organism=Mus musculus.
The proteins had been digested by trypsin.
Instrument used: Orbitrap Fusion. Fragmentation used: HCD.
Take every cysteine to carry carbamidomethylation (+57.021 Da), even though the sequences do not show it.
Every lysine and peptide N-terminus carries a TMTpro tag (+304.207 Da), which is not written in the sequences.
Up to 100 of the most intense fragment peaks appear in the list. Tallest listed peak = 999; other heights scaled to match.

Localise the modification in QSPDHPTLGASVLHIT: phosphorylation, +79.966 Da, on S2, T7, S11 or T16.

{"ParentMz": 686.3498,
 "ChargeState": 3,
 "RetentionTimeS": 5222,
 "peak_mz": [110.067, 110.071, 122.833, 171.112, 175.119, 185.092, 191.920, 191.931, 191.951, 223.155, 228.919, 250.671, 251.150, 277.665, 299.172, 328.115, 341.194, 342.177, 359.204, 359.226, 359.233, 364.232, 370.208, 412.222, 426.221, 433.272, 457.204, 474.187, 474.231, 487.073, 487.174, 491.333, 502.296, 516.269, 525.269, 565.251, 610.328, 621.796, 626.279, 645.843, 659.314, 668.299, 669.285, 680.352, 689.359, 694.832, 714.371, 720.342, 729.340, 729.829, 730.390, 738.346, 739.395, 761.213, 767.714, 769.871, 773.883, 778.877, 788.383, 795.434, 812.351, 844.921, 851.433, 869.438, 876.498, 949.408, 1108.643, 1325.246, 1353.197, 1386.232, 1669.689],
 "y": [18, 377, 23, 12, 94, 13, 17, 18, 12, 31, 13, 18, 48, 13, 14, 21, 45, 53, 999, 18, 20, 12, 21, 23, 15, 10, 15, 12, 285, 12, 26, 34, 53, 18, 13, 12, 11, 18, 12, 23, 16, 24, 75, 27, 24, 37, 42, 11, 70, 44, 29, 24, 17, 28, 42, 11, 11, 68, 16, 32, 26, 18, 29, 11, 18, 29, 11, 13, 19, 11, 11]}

The modification lies on S2, hence QS(ph)PDHPTLGASVLHIT. Supporting ion data: b4 at 812.351, b5 at 949.408 and y11 at 1108.643. Fit: S2, not T7. The modification must be on S2, not on S11, to fit b10²⁺ at 694.832, b4 at 812.351 and b5 at 949.408. Checked against b10²⁺ at 694.832, b4 at 812.351 and b5 at 949.408: S2 fits, no fit for T16.

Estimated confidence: 0.99
What each peak is: 370.21 is y3, 1108.64 is y11, 433.27 is b1, 812.35 is b4, 949.41 is b5, 659.31 is b9²⁺, 694.83 is b10²⁺, 738.35 is b11²⁺, 502.30 is b2-H3PO4, 714.37 is b4-H3PO4, 851.43 is b5-H3PO4, 426.22 is b5-H3PO4²⁺, 525.27 is b7-H3PO4²⁺, 565.25 is b7-H2O²⁺, 621.80 is b8-H2O²⁺, 610.33 is b9-H3PO4²⁺, 645.84 is b10-H3PO4²⁺, 689.36 is b11-H3PO4²⁺, 729.34 is b11-H2O²⁺, 729.83 is b11-NH3²⁺, 778.88 is b12-H2O²⁺, 795.43 is b13-H3PO4²⁺, 680.35 is prec-H2O³⁺, 364.23 is int. LHI, 110.07 is H immonium